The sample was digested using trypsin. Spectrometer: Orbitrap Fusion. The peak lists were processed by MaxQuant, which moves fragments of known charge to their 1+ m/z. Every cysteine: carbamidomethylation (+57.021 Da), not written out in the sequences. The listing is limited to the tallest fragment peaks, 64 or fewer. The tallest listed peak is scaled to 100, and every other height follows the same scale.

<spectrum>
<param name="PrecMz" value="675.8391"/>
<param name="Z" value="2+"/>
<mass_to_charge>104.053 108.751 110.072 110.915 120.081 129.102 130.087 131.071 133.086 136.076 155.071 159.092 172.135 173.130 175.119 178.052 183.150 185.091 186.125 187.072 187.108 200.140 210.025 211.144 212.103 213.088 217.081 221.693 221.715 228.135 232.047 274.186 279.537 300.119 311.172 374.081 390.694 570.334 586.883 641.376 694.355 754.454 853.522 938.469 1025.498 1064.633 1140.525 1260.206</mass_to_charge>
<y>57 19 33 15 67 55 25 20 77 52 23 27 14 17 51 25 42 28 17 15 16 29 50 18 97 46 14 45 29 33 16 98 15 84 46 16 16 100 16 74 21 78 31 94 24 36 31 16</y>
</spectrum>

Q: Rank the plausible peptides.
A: IPDSPFASFDVR (prob. 0.99)

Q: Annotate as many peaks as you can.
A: y1 (175.119); y2 (274.186); y6 (694.355); y8 (938.469); y9 (1025.498); y10 (1140.525); b2 (211.144); a2 (183.150); internal PDS (300.119); imm(F) (120.081)

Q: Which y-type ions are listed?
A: y1, y2, y6, y8, y9 and y10.

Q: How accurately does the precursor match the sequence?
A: With a calculated m/z of 675.8381, the error comes to +1.5 ppm.

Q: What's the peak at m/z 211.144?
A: It is b2 at m/z 211.144: the first 2 residues (IP), charge 1+.

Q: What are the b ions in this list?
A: b2.